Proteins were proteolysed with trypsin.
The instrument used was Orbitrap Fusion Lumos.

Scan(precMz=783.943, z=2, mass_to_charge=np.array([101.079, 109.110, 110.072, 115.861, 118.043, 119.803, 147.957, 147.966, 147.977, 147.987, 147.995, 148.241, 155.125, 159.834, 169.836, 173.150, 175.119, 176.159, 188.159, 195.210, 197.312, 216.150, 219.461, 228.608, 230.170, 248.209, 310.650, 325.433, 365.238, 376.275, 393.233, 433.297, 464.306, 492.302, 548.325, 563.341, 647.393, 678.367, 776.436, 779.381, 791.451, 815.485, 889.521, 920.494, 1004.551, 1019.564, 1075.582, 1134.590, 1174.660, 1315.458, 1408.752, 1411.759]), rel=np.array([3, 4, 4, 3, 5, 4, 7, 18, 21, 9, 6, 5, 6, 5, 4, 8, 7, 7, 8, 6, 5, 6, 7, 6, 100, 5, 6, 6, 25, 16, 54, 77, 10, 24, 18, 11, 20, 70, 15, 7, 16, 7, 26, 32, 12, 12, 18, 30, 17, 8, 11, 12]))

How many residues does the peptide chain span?
The peptide has 10 residues.

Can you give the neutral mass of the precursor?
In daltons, 1565.871, from (m/z − 1.00728) × 2.

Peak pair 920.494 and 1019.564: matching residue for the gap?
The spacing comes out at 99.070. That corresponds to valine (V), residue mass 99.068.

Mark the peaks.
- 376.275: y1
- 433.297: y2
- 548.325: y3
- 647.393: y4
- 776.436: y5
- 889.521: y6
- 1004.551: y7
- 1075.582: y8
- 1174.660: y9
- 393.233: b1
- 492.302: b2
- 563.341: b3
- 678.367: b4
- 791.451: b5
- 920.494: b6
- 1019.564: b7
- 1134.590: b8
- 365.238: a1
- 464.306: a2
- 230.170: cleaved tag

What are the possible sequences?
1. [TMT6plex]-YVADIEVDGK[TMT6plex], probability 0.99

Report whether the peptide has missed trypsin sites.
Count: 0.

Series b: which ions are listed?
b1, b2, b3, b4, b5, b6, b7 and b8.